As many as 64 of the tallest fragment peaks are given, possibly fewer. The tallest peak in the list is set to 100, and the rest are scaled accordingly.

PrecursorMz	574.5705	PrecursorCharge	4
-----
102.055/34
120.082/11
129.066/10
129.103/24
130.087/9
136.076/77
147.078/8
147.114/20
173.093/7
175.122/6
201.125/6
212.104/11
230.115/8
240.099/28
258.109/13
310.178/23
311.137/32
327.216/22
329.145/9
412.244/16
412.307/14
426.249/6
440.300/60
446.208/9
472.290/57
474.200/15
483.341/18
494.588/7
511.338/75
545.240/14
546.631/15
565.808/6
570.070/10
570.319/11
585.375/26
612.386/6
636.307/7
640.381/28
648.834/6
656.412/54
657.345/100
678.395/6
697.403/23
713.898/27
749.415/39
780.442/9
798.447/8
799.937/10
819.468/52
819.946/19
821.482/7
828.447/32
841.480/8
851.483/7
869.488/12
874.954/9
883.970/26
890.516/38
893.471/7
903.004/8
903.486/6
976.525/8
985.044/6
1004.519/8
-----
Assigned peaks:
147.11 y1 +K
310.18 y2 +Y
636.31 y4 +YY
713.90 y11^2+
749.42 y12^2+ +A
799.94 y13^2+ +T
828.45 y14^2+ +G
327.22 b3 +RLG
440.30 b4 +L
511.34 b5 +A
640.38 b6 +E
697.40 b7 +G
798.45 b8 +T
869.49 b9 +A
129.10 y1-18
130.09 y1-17
147.08 y2-17^2+
648.83 y10-17^2+
883.97 y15-18^2+
976.53 y17-17^2+
780.44 b8-18
851.48 b9-18
821.48 b16-18^2+
903.00 b17-18^2+
412.31 a4
483.34 a5
612.39 a6
570.07 precursor-18^4+
570.32 precursor-17^4+
173.09 int TA
212.10 int GTA-18
230.12 int GTA
240.10 int AEG-18
258.11 int AEG
678.40 int PRPVVE
102.06 E immonium
136.08 Y immonium
Best match: RLGLAEGTALPRPVVEYYYK
Estimated confidence: 0.99
Formula: C107H167N27O29 | Calculated monoisotopic mass: 2294.2423 Da | Error: +4.6 ppm | From protein: Phosphoribosylaminoimidazole-succinocarboxamide synthase (purC, A0A1M6IVI9) | Measured neutral mass: 2294.253 Da

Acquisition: The sample derives from Desulfofundulus sp. TPOSR. The digestion used trypsin. Setup: Orbitrap Exploris 480, HCD.